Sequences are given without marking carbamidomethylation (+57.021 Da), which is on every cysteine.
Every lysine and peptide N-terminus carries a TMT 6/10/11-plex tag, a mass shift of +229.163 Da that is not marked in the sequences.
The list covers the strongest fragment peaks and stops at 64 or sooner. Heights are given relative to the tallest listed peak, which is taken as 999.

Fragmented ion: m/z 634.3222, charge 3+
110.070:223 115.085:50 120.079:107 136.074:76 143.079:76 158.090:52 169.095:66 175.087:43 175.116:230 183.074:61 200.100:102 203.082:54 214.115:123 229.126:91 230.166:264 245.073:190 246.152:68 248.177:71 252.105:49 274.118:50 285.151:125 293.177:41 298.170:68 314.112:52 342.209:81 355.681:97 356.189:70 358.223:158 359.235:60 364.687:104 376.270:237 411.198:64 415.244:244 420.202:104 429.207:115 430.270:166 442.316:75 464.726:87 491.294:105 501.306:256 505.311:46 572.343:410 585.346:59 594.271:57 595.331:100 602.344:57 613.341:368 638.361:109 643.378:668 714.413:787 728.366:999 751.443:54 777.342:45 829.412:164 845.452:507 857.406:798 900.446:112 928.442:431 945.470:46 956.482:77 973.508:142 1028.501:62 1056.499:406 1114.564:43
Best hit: QGPTDEAQMAAAAALAR
How sure: confident
Monoisotopic mass: 1899.9676 Da; Mass error: -12.0 ppm; Backbone bonds with an ion: 15 of 16; Protein's organism: Mus musculus
Marked peaks:
115.085,internal-AA-CO
143.079,internal-AA
158.090,y(1)-NH3
175.087,internal-MA-CO
175.116,y(1)
200.100,internal-AQ
203.082,internal-MA
214.115,internal-AAA
229.126,y(2)-NH3
230.166,whole tag
245.073,internal-DE
246.152,y(2)
274.118,internal-MAA
285.151,internal-AAAA
342.209,y(3)-NH3
358.223,b(1)
359.235,y(3)
415.244,b(2)
430.270,y(4)
501.306,y(5)
572.343,y(6)
585.346,a(4)
595.331,b(4)-H2O
613.341,b(4)
643.378,y(7)
714.413,y(8)
728.366,b(5)
829.412,a(6)
845.452,y(9)
857.406,b(6)
900.446,a(7)
928.442,b(7)
956.482,y(10)-NH3
973.508,y(10)
1028.501,a(8)
1056.499,b(8)

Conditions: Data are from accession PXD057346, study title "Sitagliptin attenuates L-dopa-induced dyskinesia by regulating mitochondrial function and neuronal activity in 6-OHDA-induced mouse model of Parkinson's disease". Organism: Mus musculus. Conditions of this sample: run type: fraction series; material: striatum; mixed conditions: vehicle + L-dopa and sitagliptin + L-dopa; fraction: fraction 09. Protein cleavage by trypsin. How were the spectra acquired? On Orbitrap Exploris 240, using HCD.